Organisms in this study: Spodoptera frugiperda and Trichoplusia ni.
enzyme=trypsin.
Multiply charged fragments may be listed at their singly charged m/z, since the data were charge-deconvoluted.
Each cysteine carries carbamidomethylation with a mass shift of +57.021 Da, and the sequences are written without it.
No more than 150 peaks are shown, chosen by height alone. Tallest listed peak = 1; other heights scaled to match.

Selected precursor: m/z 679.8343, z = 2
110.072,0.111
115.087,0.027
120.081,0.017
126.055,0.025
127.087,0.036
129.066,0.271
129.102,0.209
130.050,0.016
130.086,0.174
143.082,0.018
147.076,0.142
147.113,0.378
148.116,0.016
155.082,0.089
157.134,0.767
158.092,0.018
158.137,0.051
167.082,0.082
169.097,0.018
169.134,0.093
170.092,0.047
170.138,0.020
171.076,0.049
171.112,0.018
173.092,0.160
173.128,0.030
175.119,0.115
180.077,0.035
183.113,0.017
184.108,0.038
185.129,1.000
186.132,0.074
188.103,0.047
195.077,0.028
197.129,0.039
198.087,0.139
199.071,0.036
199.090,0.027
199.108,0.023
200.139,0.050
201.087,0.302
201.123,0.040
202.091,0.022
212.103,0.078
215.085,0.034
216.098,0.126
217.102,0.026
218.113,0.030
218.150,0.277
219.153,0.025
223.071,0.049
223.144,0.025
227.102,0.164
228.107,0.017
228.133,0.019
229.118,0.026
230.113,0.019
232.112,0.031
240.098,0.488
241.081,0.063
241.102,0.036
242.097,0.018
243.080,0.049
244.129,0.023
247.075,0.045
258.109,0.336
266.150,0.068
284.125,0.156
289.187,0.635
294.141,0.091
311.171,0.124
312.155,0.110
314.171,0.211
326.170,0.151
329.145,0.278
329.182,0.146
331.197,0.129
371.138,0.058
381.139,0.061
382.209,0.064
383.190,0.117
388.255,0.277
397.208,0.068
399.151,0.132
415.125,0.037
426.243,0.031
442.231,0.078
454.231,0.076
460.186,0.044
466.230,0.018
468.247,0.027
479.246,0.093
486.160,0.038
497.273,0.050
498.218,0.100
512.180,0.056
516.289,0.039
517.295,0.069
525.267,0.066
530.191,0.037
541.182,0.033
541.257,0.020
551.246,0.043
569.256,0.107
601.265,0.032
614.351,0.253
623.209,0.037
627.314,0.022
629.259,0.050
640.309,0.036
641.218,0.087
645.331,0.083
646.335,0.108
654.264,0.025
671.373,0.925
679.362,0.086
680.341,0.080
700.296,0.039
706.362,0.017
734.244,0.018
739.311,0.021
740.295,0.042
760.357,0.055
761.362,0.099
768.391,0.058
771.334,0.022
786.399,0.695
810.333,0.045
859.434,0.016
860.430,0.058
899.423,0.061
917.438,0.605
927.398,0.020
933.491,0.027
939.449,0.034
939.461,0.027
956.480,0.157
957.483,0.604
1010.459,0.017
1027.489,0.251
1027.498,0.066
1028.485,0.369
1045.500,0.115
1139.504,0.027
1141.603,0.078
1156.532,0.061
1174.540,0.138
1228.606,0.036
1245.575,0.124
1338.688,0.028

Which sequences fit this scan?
{"IAEQMDGPEVAAK": "almost certain, 99%"}

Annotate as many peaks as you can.
int AA-CO at 115.087, int GP-CO at 127.087, y(1)-H2O at 129.102, y(1)-NH3 at 130.086, int AA at 143.082, y(1) at 147.113, y(1)+i at 148.116, int GP at 155.082, a(2) at 157.134, a(2)+i at 158.137, int VA at 171.112, int AE-CO at 173.092, b(2) at 185.129, b(2)+i at 186.132, int PE-CO at 199.108, y(2)-H2O at 200.139, int AE at 201.087, y(2)-NH3 at 201.123, int AE+i at 202.091, y(2) at 218.150, y(2)+i at 219.153, int PE at 227.102, int PE+i at 228.107, int EV at 229.118, int EQ-CO at 230.113, int EQ-H2O at 240.098, int EQ-H2O+i at 241.102, int MD at 247.075, int EQ at 258.109, int GPE at 284.125, y(3) at 289.187, b(3) at 314.171, int PEV at 326.170, int AEQ at 329.145, int GPEV at 383.190, y(4) at 388.255, int PEVA at 397.208, int DGPE at 399.151, b(4) at 442.231, int AEQM at 460.186, int PEVAA at 468.247, y(5) at 517.295, y(6) at 614.351, y(7) at 671.373, y(8)-H2O at 768.391, y(8) at 786.399, y(9)-H2O at 899.423, y(9) at 917.438, y(10)-H2O at 1027.489, y(10) at 1045.500, y(11)-H2O at 1156.532, y(11) at 1174.540, y(12) at 1245.575

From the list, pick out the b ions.
b2, b3 and b4.

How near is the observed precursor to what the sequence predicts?
The m/z calculates to 679.8347, so the error is -0.5 ppm.

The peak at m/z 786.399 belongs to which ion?
Identity of m/z 786.399: y(8) - the last 8 residues (DGPEVAAK), charge 1+.